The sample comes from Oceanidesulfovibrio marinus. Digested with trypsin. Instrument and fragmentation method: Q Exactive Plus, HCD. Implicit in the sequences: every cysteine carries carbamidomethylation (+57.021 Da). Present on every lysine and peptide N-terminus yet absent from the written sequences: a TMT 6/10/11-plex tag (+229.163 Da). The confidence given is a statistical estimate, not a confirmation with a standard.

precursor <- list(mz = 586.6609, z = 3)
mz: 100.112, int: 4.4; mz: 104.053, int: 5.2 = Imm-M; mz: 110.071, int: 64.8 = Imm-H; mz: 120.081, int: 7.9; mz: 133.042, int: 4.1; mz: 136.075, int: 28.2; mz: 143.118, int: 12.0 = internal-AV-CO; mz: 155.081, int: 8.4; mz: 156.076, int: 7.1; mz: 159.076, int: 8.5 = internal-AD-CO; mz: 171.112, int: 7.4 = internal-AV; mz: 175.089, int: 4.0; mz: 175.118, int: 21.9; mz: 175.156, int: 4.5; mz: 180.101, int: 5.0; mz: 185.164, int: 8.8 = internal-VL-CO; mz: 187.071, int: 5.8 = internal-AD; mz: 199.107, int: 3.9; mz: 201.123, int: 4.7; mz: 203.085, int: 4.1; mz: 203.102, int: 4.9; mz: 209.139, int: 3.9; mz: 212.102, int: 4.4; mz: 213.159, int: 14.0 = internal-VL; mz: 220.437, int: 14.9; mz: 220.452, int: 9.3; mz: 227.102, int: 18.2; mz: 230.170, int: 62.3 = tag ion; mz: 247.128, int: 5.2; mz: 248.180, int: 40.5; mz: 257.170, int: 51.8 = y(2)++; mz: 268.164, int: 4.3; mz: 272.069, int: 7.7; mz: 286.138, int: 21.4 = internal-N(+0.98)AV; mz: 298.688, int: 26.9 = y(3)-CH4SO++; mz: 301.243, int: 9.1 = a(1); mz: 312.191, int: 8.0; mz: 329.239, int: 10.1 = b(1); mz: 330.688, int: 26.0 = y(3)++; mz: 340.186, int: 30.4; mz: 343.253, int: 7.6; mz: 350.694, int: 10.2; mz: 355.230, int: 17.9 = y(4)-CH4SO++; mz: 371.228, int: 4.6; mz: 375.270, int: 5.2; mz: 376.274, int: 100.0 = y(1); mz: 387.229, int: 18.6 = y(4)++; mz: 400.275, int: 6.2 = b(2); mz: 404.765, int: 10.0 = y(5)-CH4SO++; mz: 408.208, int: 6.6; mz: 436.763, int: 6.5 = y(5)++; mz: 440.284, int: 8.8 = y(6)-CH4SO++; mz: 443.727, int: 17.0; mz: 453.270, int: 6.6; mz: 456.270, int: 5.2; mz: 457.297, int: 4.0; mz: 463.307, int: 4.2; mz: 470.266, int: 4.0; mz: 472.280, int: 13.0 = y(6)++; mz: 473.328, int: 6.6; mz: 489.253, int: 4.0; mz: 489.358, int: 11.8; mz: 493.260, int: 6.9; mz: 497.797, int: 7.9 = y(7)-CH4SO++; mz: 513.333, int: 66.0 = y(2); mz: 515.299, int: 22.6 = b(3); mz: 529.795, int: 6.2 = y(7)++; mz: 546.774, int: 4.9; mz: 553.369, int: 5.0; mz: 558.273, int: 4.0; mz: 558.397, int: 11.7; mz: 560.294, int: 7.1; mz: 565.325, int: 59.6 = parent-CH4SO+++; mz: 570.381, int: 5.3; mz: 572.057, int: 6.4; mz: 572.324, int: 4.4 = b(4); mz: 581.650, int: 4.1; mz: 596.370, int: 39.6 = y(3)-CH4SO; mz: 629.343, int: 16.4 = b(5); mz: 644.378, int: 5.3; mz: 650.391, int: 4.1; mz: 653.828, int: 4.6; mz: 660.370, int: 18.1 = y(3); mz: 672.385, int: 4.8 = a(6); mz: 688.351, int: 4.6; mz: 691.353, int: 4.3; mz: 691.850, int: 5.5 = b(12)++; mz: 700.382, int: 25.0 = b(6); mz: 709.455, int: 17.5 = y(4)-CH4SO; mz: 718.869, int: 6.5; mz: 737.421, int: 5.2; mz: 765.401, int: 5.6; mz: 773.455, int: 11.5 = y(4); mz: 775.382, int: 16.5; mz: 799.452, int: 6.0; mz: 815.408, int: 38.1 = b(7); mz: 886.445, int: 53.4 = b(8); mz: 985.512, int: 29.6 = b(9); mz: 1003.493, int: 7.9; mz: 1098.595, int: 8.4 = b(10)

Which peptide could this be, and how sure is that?
VADGGAN(+0.98)AVLM(+15.99)HK [99%]

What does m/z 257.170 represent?
The peak at m/z 257.170 is the ion y(2)++, which here means the last 2 residues (HK), charge 2+.

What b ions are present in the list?
b1, b2, b3, b4, b5, b6, b7, b8, b9, b10 and b12.

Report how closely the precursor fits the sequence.
Theoretical m/z = 586.6589, thus error = +3.5 ppm.

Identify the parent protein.
2-amino-3,7-dideoxy-D-threo-hept-6-ulosonate synthase (DQK91_05055, A0A6P1ZNY8), residues 47 to 59.